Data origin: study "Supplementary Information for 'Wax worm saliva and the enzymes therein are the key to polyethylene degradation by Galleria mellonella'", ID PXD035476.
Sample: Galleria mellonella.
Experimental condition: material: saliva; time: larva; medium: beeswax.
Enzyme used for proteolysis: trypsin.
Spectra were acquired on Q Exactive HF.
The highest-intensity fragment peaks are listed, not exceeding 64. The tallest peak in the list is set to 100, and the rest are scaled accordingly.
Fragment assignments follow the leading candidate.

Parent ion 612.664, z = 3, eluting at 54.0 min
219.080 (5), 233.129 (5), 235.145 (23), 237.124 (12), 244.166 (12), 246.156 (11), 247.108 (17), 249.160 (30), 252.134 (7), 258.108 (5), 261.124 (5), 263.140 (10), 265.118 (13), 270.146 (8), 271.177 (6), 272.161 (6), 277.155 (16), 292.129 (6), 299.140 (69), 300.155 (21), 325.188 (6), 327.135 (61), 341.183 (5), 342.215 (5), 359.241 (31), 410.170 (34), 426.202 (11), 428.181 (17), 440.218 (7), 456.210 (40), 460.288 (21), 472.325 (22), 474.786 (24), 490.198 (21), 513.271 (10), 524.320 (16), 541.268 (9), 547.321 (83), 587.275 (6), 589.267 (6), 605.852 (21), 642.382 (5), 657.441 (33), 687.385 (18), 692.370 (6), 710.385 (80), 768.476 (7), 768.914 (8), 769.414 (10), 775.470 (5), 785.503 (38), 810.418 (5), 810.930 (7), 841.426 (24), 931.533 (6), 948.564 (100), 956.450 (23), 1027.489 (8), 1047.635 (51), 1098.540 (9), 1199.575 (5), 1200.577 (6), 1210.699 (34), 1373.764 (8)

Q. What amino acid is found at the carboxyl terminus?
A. Arginine, R.

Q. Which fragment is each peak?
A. y2 +AR = 246.156; y3 +L = 359.241; y4 +I = 472.325; y5 +K[+57.0215] = 657.441; y6 +Q = 785.503; y7 +Y = 948.564; y7²⁺ = 474.786; y8 +V = 1047.635; y8²⁺ = 524.320; y9 +Y = 1210.699; y9²⁺ = 605.852; y10 +Y = 1373.764; y10²⁺ = 687.385; y11²⁺ +Y = 768.914; b3 +GEI = 300.155; y3-NH3 = 342.215; y6-NH3 = 768.476; y7-NH3 = 931.533; a3 = 272.161; int YYV = 426.202; int IYY = 440.218; int YYY = 490.198; int YYYV = 589.267; y11²⁺ isotope = 769.414

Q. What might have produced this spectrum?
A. GEIYYYVYQK[+57.0215]ILAR
How sure: 0.90

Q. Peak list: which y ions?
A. y2, y3, y4, y5, y6, y7, y8, y9, y10 and y11.

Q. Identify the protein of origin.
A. Arylphorin (LOC113516268, Q24995), residues 263 to 276.